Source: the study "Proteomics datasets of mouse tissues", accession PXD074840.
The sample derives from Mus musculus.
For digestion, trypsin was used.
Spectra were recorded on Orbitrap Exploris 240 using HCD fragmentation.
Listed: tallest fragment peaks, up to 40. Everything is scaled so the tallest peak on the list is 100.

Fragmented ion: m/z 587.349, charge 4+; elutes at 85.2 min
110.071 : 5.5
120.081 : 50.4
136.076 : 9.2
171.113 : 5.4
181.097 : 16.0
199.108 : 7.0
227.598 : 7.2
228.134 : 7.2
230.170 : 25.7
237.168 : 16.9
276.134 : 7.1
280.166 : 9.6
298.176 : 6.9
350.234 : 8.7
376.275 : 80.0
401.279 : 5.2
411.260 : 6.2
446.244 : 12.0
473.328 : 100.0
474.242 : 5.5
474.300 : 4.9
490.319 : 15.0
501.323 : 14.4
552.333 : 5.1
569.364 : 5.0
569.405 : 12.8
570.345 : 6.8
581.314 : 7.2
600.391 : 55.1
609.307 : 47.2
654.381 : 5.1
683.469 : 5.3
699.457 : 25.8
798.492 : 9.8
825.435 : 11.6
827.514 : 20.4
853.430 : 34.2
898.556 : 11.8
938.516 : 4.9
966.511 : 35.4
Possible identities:
1. [+229.1629]-ESYPFLPTVIDGVLLPK[+229.1629]	90%
Mods: a TMT 6/10/11-plex tag on the N-terminus and a TMT 6/10/11-plex tag on K17; Elemental formula: C107[13C]8H182N20[15N]2O29; Calculated mass: 2345.3652 Da; Share of listed intensity explained: 67%; Bonds covered: 6 of 16; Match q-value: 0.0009; Source protein: Liver carboxylesterase 1 (Ces1, Q8VCC2); Residues: 313-329; Observed mass: 2345.367 Da; Order taken from the database: E1-S2, P4-F5, P7-L15
Annotated peaks: [(376.28, "y1+ +K[+229.1629]"), (473.33, "y2+ +P"), (237.17, "y2++"), (446.24, "b2+ +[+229.1629]-ES"), (609.31, "b3+ +Y"), (853.43, "b5+ +PF"), (966.51, "b6+ +L"), (581.31, "a3+"), (825.44, "a5+"), (938.52, "a6+"), (171.11, "int PT-CO"), (181.10, "int PT-H2O"), (199.11, "int PT"), (280.17, "int PTV-H2O"), (298.18, "int PTV"), (411.26, "int LPTV"), (120.08, "imm. F"), (136.08, "imm. Y"), (230.17, "whole tag")]